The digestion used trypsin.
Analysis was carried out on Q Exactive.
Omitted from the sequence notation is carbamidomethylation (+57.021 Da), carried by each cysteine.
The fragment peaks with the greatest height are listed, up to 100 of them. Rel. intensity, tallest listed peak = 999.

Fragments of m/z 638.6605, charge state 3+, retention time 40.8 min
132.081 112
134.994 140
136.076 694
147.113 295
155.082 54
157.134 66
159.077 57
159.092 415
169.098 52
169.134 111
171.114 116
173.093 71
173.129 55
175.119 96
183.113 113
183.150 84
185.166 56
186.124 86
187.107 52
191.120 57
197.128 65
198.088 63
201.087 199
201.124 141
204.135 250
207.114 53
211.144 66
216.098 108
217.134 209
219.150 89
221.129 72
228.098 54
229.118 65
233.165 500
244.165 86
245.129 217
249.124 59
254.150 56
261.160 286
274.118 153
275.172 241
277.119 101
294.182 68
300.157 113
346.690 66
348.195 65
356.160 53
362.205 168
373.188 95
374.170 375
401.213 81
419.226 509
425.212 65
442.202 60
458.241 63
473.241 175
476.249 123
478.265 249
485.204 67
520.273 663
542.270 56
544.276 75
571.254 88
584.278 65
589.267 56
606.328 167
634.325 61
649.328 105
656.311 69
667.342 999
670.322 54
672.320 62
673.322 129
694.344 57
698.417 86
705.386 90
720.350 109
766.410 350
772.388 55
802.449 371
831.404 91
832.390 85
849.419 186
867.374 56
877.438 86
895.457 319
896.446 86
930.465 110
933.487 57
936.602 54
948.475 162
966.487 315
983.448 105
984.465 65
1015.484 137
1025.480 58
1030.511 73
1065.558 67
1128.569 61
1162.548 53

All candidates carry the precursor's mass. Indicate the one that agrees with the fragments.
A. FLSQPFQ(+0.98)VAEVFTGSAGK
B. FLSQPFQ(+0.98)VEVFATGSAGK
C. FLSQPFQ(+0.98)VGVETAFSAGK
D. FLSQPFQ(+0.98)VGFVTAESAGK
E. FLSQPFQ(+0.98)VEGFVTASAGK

The answer is A. Ion matches (b and y): 16 for A, 13 for B, 11 for C, 11 for D and 12 for E.

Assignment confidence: good
Peaks accounted for: 147.113 y(1) | 159.077 internal TG | 171.114 internal VA | 173.093 y(4)-NH3(2+) | 173.129 internal LS-CO | 183.113 internal LS-H2O | 186.124 y(2)-H2O | 187.107 y(2)-NH3 | 198.088 internal SQ-H2O | 201.087 internal AE | 201.124 internal LS | 204.135 y(2) | 216.098 internal SQ | 217.134 internal PF-CO | 221.129 internal FT-CO | 229.118 internal Q(+0.98)V | 233.165 a(2) | 245.129 internal PF | 249.124 internal FT | 261.160 b(2) | 275.172 y(3) | 277.119 internal FQ(+0.98) | 300.157 internal Q(+0.98)VA | 348.195 b(3) | 362.205 y(4) | 373.188 internal QPF | 374.170 internal PFQ(+0.98) | 401.213 y(5)-H2O | 419.226 y(5) | 458.241 b(4)-H2O | 473.241 internal PFQ(+0.98)V | 476.249 b(4) | 520.273 y(6) | 544.276 internal PFQ(+0.98)VA | 649.328 y(7)-H2O | 667.342 y(7) | 673.322 internal PFQ(+0.98)VAE | 766.410 y(8) | 831.404 b(7)-H2O | 832.390 b(7)-NH3 | 849.419 b(7) | 877.438 y(9)-H2O | 895.457 y(9) | 930.465 b(8)-H2O | 948.475 b(8) | 966.487 y(10) | 1065.558 y(11)